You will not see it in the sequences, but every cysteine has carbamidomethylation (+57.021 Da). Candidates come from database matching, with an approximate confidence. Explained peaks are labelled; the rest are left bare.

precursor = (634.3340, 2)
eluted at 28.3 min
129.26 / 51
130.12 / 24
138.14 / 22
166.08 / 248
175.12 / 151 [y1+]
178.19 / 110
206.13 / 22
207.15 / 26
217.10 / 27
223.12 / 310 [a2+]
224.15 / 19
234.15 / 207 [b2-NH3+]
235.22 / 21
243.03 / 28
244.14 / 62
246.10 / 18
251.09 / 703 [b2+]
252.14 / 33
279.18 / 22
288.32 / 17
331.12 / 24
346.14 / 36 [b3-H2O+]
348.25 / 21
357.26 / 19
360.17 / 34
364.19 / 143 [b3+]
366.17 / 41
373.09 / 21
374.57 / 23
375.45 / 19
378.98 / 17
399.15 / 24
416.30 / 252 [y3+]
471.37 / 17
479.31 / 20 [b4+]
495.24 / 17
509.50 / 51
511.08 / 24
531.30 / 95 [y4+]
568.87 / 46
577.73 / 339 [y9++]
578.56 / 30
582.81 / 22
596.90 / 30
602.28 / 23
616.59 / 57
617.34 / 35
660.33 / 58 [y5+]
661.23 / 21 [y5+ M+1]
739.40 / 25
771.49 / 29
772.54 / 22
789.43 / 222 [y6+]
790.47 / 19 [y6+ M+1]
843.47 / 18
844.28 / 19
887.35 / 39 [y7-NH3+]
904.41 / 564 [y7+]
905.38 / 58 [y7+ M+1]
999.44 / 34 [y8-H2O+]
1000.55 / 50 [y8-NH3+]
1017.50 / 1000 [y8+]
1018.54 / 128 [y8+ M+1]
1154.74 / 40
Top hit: LHLDEEDKLR
Estimated confidence: 99%
Next best: nothing close
Mods: none; Elemental formula: C54H90N16O19; Share of listed intensity explained: 75%; Bond coverage: 8 of 9; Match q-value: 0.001; Protein: Kynureninase (KYNU, Q16719); Species: Homo sapiens; Measured neutral mass: 1266.653 Da; Cleavage: one end was not made by the enzyme

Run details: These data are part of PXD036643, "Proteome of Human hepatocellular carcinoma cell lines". Source organism: Homo sapiens. Cells lysed in T-PER with sonication, FASP trypsin digestion, high-pH reversed-phase tip fractionation into six fractions; nanoLC C18 80-min gradient on Orbitrap Fusion Lumos, DDA with HCD and ion-trap MS2. Sample conditions: run type: fraction series; strain: HCCLM3; material: cultured cells; health: hepatocellular carcinoma; medium: DMEM with 10% fetal bovine serum; extract: whole-cell lysate tryptic peptides, high-pH reversed-phase fractionated; fraction: 1. Protein digestion was performed with trypsin. Method used for fragmentation: HCD. Fragments were measured at unit resolution, so match them within 0.5 m/z.